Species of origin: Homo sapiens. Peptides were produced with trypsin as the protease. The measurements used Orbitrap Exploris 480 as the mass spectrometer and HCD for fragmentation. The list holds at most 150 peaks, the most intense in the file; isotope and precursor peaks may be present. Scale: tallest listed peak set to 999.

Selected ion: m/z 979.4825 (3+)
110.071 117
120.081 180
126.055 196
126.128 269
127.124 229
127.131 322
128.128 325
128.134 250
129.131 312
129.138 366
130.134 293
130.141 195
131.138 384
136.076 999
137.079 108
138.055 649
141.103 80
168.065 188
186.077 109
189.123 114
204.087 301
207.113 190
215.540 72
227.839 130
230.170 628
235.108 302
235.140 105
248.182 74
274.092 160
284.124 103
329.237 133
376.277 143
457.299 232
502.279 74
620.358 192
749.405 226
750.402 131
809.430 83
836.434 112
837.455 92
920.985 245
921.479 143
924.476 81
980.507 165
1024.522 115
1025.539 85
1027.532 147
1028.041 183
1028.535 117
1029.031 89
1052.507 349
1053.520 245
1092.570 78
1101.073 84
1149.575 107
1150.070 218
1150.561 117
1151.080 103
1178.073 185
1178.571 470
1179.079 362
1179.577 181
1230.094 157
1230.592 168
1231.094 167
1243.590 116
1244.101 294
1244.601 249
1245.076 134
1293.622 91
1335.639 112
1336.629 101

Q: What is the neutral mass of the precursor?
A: From (m/z − 1.00728) × 3 we get 2935.426 Da.

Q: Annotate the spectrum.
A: 120.081 imm. F; 126.128 reporter; 127.124 reporter; 127.131 reporter; 128.128 reporter; 128.134 reporter; 129.131 reporter; 129.138 reporter; 130.134 reporter; 130.141 reporter; 131.138 reporter; 136.076 imm. Y; 137.079 imm. Y isotope; 189.123 y2; 230.170 cleaved tag; 284.124 internal PAD; 329.237 b1; 457.299 b2; 620.358 b3; 749.405 b4; 750.402 b4 isotope; 836.434 b5; 1027.532 b14 2+; 1028.041 b14 2+ isotope; 1028.535 b14 2+ 2nd isotope; 1029.031 b14 2+ 3rd isotope; 1052.507 b7; 1053.520 b7 isotope; 1149.575 b8; 1178.073 b17 2+; 1178.571 b17 2+ isotope; 1179.079 b17 2+ 2nd isotope; 1179.577 b17 2+ 3rd isotope; 1243.590 b18 2+; 1244.101 b18 2+ isotope; 1244.601 b18 2+ 2nd isotope; 1335.639 b10

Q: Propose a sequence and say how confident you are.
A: (tmt)-VQYESSEPADFK(tmt)VDEDGMVYAV
ID confidence: 0.99
Other possibilities: n/a

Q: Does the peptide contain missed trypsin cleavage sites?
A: 1 skipped, after K12.